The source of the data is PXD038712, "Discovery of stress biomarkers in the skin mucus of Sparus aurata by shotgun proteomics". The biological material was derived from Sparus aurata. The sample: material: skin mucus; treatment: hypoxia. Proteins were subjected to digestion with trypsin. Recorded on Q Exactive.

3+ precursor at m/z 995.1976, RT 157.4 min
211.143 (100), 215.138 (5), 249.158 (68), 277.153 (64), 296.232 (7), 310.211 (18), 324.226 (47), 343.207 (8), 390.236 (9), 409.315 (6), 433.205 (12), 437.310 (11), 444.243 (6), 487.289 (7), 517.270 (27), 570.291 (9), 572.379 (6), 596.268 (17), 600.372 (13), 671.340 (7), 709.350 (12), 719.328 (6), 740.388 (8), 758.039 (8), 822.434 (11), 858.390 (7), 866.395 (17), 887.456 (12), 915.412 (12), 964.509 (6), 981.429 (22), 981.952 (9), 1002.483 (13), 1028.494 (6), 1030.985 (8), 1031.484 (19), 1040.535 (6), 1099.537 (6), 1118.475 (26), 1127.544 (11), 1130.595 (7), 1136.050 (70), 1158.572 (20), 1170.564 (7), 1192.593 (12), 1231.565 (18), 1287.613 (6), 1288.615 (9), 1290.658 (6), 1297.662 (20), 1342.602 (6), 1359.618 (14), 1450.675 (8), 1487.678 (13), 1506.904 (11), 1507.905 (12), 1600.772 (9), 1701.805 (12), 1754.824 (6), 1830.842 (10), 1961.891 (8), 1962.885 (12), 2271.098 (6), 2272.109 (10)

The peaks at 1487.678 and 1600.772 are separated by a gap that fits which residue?
The peaks are 113.094 apart, matching leucine or isoleucine (L/I) with residue mass 113.084.

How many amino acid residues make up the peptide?
The peptide has 26 residues.

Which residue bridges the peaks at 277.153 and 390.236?
A gap of 113.083 fits leucine or isoleucine (L/I), residue mass 113.084.

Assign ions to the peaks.
m/z 343.207: y3 +PAR
m/z 517.270: y5 +SS
m/z 719.328: y7 +SD
m/z 866.395: y8 +F
m/z 981.429: y9 +D
m/z 1118.475: y10 +H
m/z 1231.565: y11 +L
m/z 1359.618: y12 +Q
m/z 1487.678: y13 +Q
m/z 1600.772: y14 +L
m/z 1701.805: y15 +T
m/z 1830.842: y16 +E
m/z 1961.891: y17 +M
m/z 1030.985: y18^2+ +V
m/z 2271.098: y20 +PI
m/z 1136.050: y20^2+
m/z 1192.593: y21^2+ +I
m/z 1297.662: y23^2+ +PL
m/z 277.153: b2 +LY
m/z 390.236: b3 +L
m/z 487.289: b4 +P
m/z 600.372: b5 +L
m/z 1342.602: y12-NH3
m/z 1127.544: y20-NH3^2+
m/z 249.158: a2
m/z 572.379: a5
m/z 211.143: int. LP
m/z 310.211: int. PIV
m/z 324.226: int. LPL
m/z 437.310: int. LPLI
m/z 570.291: int. PIVME
m/z 671.340: int. PIVMET
m/z 1962.885: y17 iso1
m/z 2272.109: y20 iso1

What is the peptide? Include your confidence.
LYLPLIPIVMETLQQLHDFSDSSPAR
How sure: highly likely, 90%
Probable second peptide in the scan: TLSSSTQASIEIDSLYEGVDFYTSITR [z=3] - b2 215.138, y6 740.388, y7 887.456, y8 1002.483, y10 1158.572, y11 1287.613, y12 1450.675